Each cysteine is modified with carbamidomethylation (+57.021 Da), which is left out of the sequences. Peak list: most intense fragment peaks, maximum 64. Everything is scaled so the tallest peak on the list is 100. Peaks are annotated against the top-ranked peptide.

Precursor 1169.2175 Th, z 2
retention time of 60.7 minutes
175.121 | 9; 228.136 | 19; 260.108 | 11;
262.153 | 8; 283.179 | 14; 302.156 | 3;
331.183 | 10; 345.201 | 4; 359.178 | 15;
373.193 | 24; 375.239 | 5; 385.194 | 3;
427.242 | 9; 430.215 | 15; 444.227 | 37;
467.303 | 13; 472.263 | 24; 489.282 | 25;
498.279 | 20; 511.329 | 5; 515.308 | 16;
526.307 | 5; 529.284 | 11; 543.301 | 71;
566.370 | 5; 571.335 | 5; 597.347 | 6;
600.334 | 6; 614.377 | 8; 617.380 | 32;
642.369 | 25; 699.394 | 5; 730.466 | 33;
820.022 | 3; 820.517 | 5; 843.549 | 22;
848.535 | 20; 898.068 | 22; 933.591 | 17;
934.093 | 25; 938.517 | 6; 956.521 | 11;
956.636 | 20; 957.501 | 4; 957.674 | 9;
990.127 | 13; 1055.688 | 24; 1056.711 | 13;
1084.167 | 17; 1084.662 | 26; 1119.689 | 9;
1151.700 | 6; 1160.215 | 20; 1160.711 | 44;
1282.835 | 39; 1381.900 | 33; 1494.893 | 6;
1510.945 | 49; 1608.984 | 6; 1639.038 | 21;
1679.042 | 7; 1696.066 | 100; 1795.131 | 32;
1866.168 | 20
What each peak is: 175.12: y1, 262.15: y2, 375.24: y3, 489.28: y4, 617.38: y5, 730.47: y6, 843.55: y7, 956.64: y8, 1282.84: y11, 1381.90: y12, 1510.95: y13, 1639.04: y14, 820.02: y14²⁺, 1696.07: y15, 848.54: y15²⁺, 1795.13: y16, 898.07: y16²⁺, 1866.17: y17, 933.59: y17²⁺, 990.13: y18²⁺, 1084.17: y20²⁺, 1119.69: y21²⁺, 228.14: b3, 359.18: b4, 472.26: b5, 543.30: b6, 642.37: b7, 699.39: b8, 956.52: b10, 1494.89: b15, 1679.04: y15-NH3, 938.52: b10-H2O, 331.18: a4, 515.31: a6, 614.38: a7, 1160.22: precursor-H2O²⁺, 1160.71: precursor-NH3²⁺, 260.11: int AGM, 302.16: int GML, 373.19: int AGML, 820.52: y14²⁺ M+1, 934.09: y17²⁺ M+1, 1084.66: y20²⁺ M+1
Proposed peptides:
1) VAGMLAVGKEVNLVLLLKNLSR - 99%
PTMs: none
Monoisotopic mass: 2336.3978 Da
Precursor error: +9.7 ppm
Intensity explained: 81%
Bond coverage: 19 of 21
From protein: Protein-glutamine gamma-glutamyltransferase E (TGM3, Q08188)
Species: Homo sapiens
Measured neutral mass: 2336.420 Da
Residues whose order the peaks leave open: N12-V14

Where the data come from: The sample originates from Homo sapiens. Cleavage enzyme: trypsin. For these spectra the fragmentation method was HCD.